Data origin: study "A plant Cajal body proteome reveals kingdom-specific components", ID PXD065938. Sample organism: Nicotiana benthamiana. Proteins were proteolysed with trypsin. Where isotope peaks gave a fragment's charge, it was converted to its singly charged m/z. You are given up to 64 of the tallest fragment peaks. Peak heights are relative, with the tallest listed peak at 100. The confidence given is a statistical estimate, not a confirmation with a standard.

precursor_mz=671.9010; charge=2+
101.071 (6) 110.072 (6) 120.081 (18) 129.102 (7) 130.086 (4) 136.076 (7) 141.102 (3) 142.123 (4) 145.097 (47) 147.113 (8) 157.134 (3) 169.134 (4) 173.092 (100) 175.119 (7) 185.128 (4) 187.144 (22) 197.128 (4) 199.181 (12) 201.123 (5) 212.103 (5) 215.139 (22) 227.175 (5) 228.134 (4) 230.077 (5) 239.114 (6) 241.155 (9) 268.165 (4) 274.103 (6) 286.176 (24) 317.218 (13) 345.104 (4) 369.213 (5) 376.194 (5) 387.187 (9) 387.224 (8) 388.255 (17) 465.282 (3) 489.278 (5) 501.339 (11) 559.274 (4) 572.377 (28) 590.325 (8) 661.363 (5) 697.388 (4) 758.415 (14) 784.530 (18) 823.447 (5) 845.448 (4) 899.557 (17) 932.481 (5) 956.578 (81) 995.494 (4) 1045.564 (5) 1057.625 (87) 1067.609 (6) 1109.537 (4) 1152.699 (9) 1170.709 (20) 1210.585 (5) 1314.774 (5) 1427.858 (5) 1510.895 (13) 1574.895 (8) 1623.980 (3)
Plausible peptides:
* TALTGDIVALAGLK | 99%
Elemental formula: C60H107N15O19
Calculated monoisotopic mass: 1341.7868 Da
Error: +0.5 ppm
Matched intensity: 72%
Backbone bonds with an ion: 10 of 13
Residues whose order the peaks leave open: T1-A2, I7-V8, G12-L13
Peak assignments:
y1	147.113
y3	317.218
y4	388.255
y5	501.339
y6	572.377
y8	784.530
y9	899.557
y10	956.578
y11	1057.625
y12	1170.709
b2	173.092
b3	286.176
b4	387.224
b6	559.274
y1-H2O	129.102
y1-NH3	130.086
y12-H2O	1152.699
b3-H2O	268.165
b4-H2O	369.213
a2	145.097
int AL-CO	157.134
int AL	185.128
int LT-CO	187.144
int LT-H2O	197.128
int LT	215.139
int TGD	274.103
int LTGD	387.187